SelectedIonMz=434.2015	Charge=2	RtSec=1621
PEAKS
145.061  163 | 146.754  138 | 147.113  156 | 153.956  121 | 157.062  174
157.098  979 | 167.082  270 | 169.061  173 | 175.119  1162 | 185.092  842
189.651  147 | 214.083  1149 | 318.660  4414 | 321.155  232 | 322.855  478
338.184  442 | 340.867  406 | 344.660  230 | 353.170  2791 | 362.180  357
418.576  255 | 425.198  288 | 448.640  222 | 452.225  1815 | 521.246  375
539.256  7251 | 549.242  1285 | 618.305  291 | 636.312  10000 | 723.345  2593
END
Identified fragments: y1 (175.119), y2 (338.184), y3 (452.225), y4 (539.256), y5 (636.312), y5(2+) (318.660), y6 (723.345), y6(2+) (362.180), b2 (145.061), y2-NH3 (321.155), y4-H2O (521.246), y5-H2O (618.305), y6-H2O(2+) (353.170), b3-H2O (214.083), prec-H2O(2+) (425.198), internal-SP-CO (157.098), internal-SP-H2O (167.082), internal-SP (185.092)
Suggested sequence: GSSPSNYR
Estimated confidence: 99%
Modified residues: none | Chemical formula: C35H54N12O14 | Calculated monoisotopic mass: 866.3882 Da | Error: +0.2 ppm | Matched intensity: 90% | Cleavages seen: 6 of 7 | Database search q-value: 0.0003 | Order not shown by the fragments: G1-S2

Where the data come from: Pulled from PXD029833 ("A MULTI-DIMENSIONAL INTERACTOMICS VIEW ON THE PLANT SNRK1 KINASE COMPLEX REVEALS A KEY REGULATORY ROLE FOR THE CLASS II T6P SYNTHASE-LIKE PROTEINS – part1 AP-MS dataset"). Species sampled: Arabidopsis thaliana. The peptides result from digestion with trypsin.